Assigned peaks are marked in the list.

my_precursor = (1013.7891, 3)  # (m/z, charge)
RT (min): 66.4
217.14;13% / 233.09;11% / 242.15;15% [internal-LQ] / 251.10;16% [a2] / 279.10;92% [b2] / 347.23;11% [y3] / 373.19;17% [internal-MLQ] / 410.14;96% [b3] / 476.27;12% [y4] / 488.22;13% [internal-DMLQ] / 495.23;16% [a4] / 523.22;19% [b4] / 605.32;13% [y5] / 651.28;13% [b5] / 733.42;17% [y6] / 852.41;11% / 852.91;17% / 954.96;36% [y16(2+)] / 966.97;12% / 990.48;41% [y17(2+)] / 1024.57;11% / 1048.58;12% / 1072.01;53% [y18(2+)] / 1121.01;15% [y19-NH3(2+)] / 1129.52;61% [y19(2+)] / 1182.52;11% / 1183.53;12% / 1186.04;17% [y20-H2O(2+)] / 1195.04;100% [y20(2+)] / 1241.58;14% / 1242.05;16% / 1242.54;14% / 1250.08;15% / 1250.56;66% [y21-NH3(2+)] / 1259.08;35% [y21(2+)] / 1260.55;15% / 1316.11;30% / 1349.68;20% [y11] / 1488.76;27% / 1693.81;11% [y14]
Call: YDMLQMDYATNTQDEEETKKEESLK [99%]
PTMs: none | Chemical formula: C127H199N31O51S2 | Error: +2.7 ppm | Matched intensity: 77% | Backbone bonds with an ion: 14 of 24 | Measured neutral mass: 3038.345 Da

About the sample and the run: The biological source of the sample is Homo sapiens. Recorded for this sample: method: label-free. Proteins were proteolysed with trypsin. The peptide ions were fragmented by HCD.